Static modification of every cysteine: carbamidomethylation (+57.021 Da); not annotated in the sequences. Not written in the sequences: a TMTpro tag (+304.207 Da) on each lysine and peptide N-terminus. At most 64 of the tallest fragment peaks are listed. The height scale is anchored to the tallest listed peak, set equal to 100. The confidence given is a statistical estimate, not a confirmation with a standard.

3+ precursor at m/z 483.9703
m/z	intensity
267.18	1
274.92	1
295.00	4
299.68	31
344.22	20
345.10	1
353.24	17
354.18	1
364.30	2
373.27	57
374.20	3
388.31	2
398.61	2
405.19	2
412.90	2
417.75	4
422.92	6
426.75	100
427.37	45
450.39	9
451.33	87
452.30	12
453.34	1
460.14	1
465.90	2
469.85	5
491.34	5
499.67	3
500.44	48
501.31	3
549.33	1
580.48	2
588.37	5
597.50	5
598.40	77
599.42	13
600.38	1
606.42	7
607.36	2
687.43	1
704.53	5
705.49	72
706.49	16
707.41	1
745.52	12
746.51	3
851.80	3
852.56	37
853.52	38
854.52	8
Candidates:
  SITVFFK 95%
PTMs: only the fixed ones
Formula: C58[13C]14H114N10[15N]4O16
Precursor error: +0.2 ppm
Bonds covered: 4 of 6
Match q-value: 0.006
From protein: Monocarboxylate transporter 1 (SLC16A1, P53985)
Location: 39-45
Neutral mass: 1448.889 Da
Order not fixed by the main ion series: S1-T3
Ion assignments: 299.68 [y(2)^2+]; 344.22 [b(4)-H2O^2+]; 353.24 [b(4)^2+]; 364.30 [a(1)]; 373.27 [y(3)^2+]; 417.75 [b(5)-H2O^2+]; 422.92 [y(4)^2+]; 426.75 [b(5)^2+]; 451.33 [y(1)]; 452.30 [y(1) iso1]; 491.34 [b(6)-H2O^2+]; 500.44 [b(6)^2+]; 588.37 [b(3)-H2O]; 598.40 [y(2)]; 599.42 [y(2) iso1]; 606.42 [b(3)]; 607.36 [b(3) iso1]; 705.49 [b(4)]; 706.49 [b(4) iso1]; 745.52 [y(3)]; 746.51 [y(3) iso1]; 852.56 [b(5)]

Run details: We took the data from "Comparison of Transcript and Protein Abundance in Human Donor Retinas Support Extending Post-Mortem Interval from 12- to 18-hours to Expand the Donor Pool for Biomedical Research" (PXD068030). Material from Homo sapiens was analysed. Cleaved with trypsin. Mass spectrometer: Orbitrap Eclipse. Fragmentation method: CID. Low-resolution MS/MS; allow 0.5 m/z on fragment masses.